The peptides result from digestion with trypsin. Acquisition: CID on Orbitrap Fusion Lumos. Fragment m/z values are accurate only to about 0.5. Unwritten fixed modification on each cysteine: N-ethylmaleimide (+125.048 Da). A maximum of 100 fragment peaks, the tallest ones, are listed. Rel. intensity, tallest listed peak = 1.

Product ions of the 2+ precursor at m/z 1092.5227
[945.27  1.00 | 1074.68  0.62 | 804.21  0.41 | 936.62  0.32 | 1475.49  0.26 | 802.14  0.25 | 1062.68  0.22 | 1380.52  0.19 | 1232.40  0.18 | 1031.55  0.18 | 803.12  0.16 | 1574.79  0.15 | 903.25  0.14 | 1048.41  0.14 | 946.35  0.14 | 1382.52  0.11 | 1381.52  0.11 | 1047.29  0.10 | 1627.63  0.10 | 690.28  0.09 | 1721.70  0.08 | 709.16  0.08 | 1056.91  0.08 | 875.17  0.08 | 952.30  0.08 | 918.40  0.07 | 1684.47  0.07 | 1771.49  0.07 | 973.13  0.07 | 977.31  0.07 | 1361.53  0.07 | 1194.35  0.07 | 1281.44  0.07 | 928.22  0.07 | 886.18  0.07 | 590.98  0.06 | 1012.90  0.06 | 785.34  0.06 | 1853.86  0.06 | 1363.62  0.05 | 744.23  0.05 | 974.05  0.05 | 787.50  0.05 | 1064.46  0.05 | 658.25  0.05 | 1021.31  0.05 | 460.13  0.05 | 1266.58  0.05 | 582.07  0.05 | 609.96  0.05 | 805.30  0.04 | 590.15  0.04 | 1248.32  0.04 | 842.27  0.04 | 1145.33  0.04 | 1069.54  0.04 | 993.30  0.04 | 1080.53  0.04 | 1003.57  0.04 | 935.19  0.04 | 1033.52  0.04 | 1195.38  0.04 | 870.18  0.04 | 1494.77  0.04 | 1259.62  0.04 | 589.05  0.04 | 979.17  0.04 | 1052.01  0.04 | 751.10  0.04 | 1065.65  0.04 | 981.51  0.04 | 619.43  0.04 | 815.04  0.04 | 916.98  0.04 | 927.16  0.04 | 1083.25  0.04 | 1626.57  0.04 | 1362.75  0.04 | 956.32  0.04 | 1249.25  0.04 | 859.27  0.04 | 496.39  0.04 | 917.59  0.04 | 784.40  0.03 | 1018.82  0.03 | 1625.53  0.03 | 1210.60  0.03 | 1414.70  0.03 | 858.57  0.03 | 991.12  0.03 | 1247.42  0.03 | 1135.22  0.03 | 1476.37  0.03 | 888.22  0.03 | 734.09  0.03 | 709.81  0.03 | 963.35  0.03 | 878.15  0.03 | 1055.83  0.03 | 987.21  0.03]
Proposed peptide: FFPAFVNESNGAVNTEEGVR
Est. probability: 0.99
Theoretical neutral mass: 2183.0283 Da; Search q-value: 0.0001; Order not shown by the fragments: P3-A4, G11-A12, E17-R20
Assignments: 460.13 is y4 | 589.05 is y5 | 690.28 is y6 | 804.21 is y7 | 903.25 is y8 | 1031.55 is y10 | 1145.33 is y11 | 1232.40 is y12 | 1361.53 is y13 | 1475.49 is y14 | 1574.79 is y15 | 1721.70 is y16 | 945.27 is y18++ | 1018.82 is y19++ | 709.16 is b6 | 952.30 is b8 | 1281.44 is b12 | 1380.52 is b13 | 956.32 is y9-H2O | 936.62 is y18-H2O++ | 935.19 is b8-NH3 | 1021.31 is b9-H2O | 582.07 is a5 | 1381.52 is b13 13C | 1476.37 is y14 13C